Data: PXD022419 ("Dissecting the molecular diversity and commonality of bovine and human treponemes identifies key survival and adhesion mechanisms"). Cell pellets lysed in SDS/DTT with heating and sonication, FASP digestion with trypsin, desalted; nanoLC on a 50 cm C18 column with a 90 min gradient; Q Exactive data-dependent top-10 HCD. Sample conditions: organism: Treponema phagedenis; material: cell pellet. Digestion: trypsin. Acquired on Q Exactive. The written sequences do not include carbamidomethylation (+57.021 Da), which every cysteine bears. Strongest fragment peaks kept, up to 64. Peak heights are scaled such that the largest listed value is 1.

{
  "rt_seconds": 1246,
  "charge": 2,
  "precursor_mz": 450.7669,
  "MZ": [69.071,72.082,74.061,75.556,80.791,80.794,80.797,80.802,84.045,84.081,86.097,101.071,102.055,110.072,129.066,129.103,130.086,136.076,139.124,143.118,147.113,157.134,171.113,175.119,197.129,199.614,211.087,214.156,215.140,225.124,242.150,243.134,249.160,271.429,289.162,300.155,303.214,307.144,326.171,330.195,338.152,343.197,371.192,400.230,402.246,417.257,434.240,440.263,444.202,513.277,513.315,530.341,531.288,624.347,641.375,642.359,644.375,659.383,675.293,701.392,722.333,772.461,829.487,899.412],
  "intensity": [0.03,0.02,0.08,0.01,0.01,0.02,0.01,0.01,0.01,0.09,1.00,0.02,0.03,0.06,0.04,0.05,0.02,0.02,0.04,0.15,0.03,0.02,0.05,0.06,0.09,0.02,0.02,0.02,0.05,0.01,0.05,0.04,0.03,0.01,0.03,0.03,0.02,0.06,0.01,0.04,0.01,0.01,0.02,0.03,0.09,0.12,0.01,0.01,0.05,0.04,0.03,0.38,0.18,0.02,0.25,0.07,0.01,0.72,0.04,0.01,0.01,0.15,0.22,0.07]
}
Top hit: AGIELNRK
Posterior probability: 0.99
Elemental formula: C38H69N13O12
Theoretical neutral mass: 899.5189 Da
Explained intensity: 76%
Protein match: Large ribosomal subunit protein bL20 (rplT, A0A0B7H092)
Order taken from the database: none
Interpreted peaks:
mz,ion
84.045,Imm-E-H2O
84.081,Imm-K-NH3
86.097,Imm-L/I
101.071,a2
102.055,Imm-E
129.066,b2
129.103,y1-H2O
130.086,y1-NH3
143.118,int GI-CO
147.113,y1
171.113,int GI
214.156,a3
215.140,int IE-CO
225.124,int IE-H2O
242.150,b3
243.134,int IE
300.155,int GIE
303.214,y2
330.195,y5²⁺
343.197,a4
371.192,b4
400.230,y3-NH3
417.257,y3
513.277,int ELNR
513.315,y4-NH3
530.341,y4
641.375,y5-H2O
642.359,y5-NH3
659.383,y5
772.461,y6
829.487,y7